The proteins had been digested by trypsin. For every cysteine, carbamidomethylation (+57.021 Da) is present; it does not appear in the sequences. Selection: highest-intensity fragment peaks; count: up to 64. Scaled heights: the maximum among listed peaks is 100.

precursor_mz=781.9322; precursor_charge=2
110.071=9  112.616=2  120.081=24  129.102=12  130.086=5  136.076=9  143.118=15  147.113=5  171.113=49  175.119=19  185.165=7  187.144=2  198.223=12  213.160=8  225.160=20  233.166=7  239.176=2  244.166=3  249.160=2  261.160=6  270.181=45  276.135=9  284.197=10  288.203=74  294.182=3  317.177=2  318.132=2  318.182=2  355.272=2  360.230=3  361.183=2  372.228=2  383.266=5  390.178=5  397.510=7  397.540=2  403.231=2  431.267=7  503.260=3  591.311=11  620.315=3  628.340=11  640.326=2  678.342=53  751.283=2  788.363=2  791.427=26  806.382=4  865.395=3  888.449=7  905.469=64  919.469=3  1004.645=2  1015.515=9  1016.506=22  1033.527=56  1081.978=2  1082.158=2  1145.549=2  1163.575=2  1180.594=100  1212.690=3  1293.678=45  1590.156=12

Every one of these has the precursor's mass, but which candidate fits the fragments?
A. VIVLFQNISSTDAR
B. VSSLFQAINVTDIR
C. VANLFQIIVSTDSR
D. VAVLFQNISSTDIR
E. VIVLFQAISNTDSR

D

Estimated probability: 99%
Assignments: 120.081 is immonium F, 143.118 is a2, 171.113 is b2, 175.119 is y1, 185.165 is VL-CO internal, 213.160 is VL internal, 233.166 is LF-CO internal, 261.160 is LF internal, 270.181 is b3, 276.135 is FQ internal, 284.197 is AVL internal, 288.203 is y2, 355.272 is a4, 360.230 is VLF internal, 383.266 is b4, 390.178 is FQN internal, 403.231 is y3, 431.267 is AVLF internal, 503.260 is LFQN internal, 591.311 is y5, 678.342 is y6, 791.427 is y7, 888.449 is y8-NH3, 905.469 is y8, 1015.515 is y9-H2O, 1016.506 is y9-NH3, 1033.527 is y9, 1163.575 is y10-NH3, 1180.594 is y10, 1293.678 is y11